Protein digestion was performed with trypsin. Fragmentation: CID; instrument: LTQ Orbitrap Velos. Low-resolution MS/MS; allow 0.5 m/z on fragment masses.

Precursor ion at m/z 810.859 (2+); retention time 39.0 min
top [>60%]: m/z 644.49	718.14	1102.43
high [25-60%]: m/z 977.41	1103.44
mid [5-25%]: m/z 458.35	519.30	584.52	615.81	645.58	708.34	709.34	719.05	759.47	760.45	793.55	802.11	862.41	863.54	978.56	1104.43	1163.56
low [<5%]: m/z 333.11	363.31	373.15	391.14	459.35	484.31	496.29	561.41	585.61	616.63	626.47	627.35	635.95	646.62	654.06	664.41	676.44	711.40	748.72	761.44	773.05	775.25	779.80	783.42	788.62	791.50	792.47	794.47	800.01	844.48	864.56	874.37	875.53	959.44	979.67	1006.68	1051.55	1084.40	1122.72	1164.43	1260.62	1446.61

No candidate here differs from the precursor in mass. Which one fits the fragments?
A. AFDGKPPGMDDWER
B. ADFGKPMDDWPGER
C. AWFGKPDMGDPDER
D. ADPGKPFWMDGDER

B, which is ADFGKPMDDWPGER. Tally of matched b and y ions: 8 for A, 16 for B, 3 for C and 3 for D.

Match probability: 0.99
Peaks accounted for:
363.31: a4
391.14: b4
458.35: y4
459.35: y4 isotope
519.30: b5
615.81: y10++
626.47: y5-H2O
627.35: y5-NH3
644.49: y5 or y11++
718.14: y12++
759.47: y6
760.45: y6 isotope
802.11: precursor-H2O++
844.48: b8-H2O
862.41: b8
863.54: b8 isotope
874.37: y7
959.44: b9-H2O
977.41: b9
978.56: b9 isotope
1102.43: y9
1103.44: y9 isotope
1163.56: b10
1164.43: b10 isotope
1260.62: b11
1446.61: b13